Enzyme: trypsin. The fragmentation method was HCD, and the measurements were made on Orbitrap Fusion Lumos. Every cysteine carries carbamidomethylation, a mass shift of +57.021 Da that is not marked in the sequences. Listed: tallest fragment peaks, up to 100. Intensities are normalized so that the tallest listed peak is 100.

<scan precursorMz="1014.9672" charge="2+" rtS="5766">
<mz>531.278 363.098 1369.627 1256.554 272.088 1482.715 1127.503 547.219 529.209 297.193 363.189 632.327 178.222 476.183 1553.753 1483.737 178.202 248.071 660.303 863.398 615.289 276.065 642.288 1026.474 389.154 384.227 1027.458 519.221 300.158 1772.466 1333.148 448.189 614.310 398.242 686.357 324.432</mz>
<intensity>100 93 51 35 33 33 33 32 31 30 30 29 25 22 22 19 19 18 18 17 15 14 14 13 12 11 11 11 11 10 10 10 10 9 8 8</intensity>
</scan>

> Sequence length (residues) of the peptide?
A total of 18 residues.

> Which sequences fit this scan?
SCDLALLETYCATPAKSE [secure, 99%]

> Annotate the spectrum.
mz,ion
363.189,y3
531.278,y5
632.327,y6
863.398,y8
1127.503,y10
1256.554,y11
1369.627,y12
1482.715,y13
1553.753,y14
248.071,b2
363.098,b3
476.183,b4
547.219,b5
660.303,b6
614.310,y6-H2O
529.209,b5-H2O
642.288,b6-H2O
448.189,a4
519.221,a5
276.065,internal CD
297.193,internal PAK
300.158,internal DLA
384.227,internal PAKS
398.242,internal TPAK

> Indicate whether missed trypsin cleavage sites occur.
missed=1; after K16.

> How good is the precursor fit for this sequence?
Against the calculated m/z of 1014.9663, the error is +0.9 ppm.

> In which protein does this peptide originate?
Insulin-like growth factor 2 (IGF2, A0A5F8AD35), residues 138 to 155; the same sequence is also encoded elsewhere (other genes: 1).